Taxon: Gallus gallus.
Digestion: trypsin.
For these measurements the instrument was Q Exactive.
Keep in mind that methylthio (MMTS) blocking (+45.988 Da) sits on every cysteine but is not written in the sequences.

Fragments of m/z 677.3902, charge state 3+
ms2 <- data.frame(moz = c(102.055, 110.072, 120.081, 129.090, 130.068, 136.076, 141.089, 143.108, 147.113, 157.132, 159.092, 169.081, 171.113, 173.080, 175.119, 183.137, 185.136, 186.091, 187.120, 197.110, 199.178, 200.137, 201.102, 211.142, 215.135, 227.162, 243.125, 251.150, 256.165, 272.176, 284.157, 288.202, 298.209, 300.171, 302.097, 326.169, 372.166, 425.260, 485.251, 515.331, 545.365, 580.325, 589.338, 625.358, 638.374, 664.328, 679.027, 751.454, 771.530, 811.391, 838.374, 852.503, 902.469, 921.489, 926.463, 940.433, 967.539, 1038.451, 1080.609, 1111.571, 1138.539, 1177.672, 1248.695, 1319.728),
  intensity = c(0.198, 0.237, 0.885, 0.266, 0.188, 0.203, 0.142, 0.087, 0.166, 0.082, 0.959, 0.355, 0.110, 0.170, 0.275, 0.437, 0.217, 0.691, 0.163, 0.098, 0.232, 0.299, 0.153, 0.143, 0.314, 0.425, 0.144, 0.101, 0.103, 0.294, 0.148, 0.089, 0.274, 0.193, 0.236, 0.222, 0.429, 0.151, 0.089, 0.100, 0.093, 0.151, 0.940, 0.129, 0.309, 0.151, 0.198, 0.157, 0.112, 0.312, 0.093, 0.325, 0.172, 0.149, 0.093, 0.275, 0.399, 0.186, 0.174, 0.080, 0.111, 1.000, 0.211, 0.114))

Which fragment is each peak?
1177.672: y10
159.092: immonium W
589.338: y10(2+)
372.166: b3
967.539: y8
852.503: y7
638.374: y5
175.119: y1
110.072: immonium H
326.169: internal-PLD
1248.695: y11
1080.609: y9
751.454: y6
580.325: b5-18
425.260: y3
1319.728: y12
256.165: internal-LAA
288.202: y2
485.251: b4

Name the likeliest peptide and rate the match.
GQWILLAAPLDTINVHIR
Confidence in the match: secure, 99%
Likely co-fragmented peptide: DGELEFCGLLGR (2+, m/z 677.81): b3 302.097, y5 515.331, y6 664.328, y7 811.391, y8 940.433